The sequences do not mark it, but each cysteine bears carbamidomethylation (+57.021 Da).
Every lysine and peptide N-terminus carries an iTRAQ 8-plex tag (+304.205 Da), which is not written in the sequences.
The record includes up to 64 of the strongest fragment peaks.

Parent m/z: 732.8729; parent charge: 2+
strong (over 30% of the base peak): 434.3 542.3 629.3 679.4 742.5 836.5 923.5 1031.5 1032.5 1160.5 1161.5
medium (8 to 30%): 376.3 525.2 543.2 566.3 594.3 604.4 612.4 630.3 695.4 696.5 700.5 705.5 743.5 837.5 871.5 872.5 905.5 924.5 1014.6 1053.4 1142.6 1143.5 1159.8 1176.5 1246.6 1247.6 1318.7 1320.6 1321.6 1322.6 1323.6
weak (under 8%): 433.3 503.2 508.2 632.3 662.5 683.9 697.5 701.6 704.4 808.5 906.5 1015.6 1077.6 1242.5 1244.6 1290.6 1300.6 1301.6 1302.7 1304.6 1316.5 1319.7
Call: ECELSPGVNR, very strong, 99%
Modified residues: only the fixed ones; Calculated monoisotopic mass: 1463.7345 Da; Precursor error: -2.2 ppm; Explained intensity: 53%; Bond coverage: 8 of 9; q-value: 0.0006; From protein: Arsenite-resistance protein 2 (Srrt, A0A8I6AM26); Residues: 488-497
Fragment assignments: 542.3 [y5+], 629.3 [y6+], 742.5 [y7+], 871.5 [y8+], 1031.5 [y9+], 434.3 [b1+], 594.3 [b2+], 836.5 [b4+], 923.5 [b5+], 1077.6 [b7+], 1176.5 [b8+], 1290.6 [b9+], 612.4 [y6-NH3+], 1014.6 [y9-NH3+], 705.5 [b3-H2O+], 905.5 [b5-H2O+], 566.3 [a2+], 695.4 [a3+], 808.5 [a4+], 543.2 [y5+ isotope], 630.3 [y6+ isotope], 743.5 [y7+ isotope], 837.5 [b4+ isotope], 872.5 [y8+ isotope], 924.5 [b5+ isotope], 1015.6 [y9-NH3+ isotope], 1032.5 [y9+ isotope]

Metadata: The sample material stems from Rattus rattus. enzyme=trypsin. Peptides were fragmented with CID and the spectra were recorded on LTQ Orbitrap Velos. Fragments were measured at unit resolution, so match them within 0.5 m/z.